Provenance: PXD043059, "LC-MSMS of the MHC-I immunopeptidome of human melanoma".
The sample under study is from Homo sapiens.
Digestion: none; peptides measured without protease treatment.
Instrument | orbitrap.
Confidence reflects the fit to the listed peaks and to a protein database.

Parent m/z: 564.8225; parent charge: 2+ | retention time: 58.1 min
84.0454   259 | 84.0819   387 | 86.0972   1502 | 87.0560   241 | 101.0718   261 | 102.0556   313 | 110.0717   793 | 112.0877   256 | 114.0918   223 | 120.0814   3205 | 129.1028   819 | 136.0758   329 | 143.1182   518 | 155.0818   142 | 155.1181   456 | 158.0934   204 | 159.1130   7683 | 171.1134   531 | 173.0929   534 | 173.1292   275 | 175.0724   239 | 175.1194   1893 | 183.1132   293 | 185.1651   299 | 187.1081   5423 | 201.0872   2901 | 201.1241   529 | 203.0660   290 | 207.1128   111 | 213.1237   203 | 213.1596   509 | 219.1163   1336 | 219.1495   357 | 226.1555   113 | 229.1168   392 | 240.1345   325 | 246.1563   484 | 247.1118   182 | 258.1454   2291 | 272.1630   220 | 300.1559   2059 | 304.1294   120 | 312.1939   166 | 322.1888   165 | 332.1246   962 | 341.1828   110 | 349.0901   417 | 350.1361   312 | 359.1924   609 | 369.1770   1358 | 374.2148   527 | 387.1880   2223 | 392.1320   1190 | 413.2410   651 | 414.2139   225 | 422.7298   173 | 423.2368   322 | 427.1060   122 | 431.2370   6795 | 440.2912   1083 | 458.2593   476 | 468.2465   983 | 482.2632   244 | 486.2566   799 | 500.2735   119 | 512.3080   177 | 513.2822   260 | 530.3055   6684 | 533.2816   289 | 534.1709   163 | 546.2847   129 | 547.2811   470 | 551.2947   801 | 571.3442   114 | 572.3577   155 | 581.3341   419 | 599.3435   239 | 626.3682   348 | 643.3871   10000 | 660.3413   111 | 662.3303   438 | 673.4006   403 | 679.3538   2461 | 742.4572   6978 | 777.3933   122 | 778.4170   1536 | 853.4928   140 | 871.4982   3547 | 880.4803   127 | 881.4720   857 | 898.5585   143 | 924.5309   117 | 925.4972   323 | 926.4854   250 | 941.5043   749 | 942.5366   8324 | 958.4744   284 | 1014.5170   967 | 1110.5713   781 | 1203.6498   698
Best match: SVAEVLVGQAR
Certainty: confident, 99%
Modified residues: none
Theoretical neutral mass: 1127.6299 Da
Precursor error: +0.5 ppm
Intensity explained: 74%
Bond coverage: 9 of 10
Taxon: Homo sapiens
Neutral mass: 1127.630 Da
Stretches of unproven order: S1-V2
What each peak is: 84.05 immonium E-H2O; 86.10 immonium L/I; 101.07 immonium Q; 102.06 immonium E; 112.09 immonium R-NH3; 143.12 internal-VA-CO; 158.09 y1-NH3; 159.11 a2; 171.11 internal-VA; 173.09 internal-AE-CO; 175.12 y1; 185.17 internal-VL-CO; 187.11 b2; 201.09 internal-AE; 201.12 internal-EV-CO; 213.16 internal-VL; 229.12 internal-EV; 240.13 b3-H2O; 246.16 y2; 258.15 b3; 300.16 internal-VAE; 359.19 a4; 369.18 b4-H2O; 374.21 y3; 387.19 b4; 413.24 internal-AEVL; 414.21 y4-NH3; 431.24 y4; 458.26 a5; 468.25 b5-H2O; 486.26 b5; 513.28 y5-NH3; 530.31 y5; 571.34 a6; 581.33 b6-H2O; 599.34 b6; 626.37 y6-NH3; 643.39 y6; 742.46 y7; 853.49 y8-H2O; 871.50 y8; 924.53 y9-H2O; 942.54 y9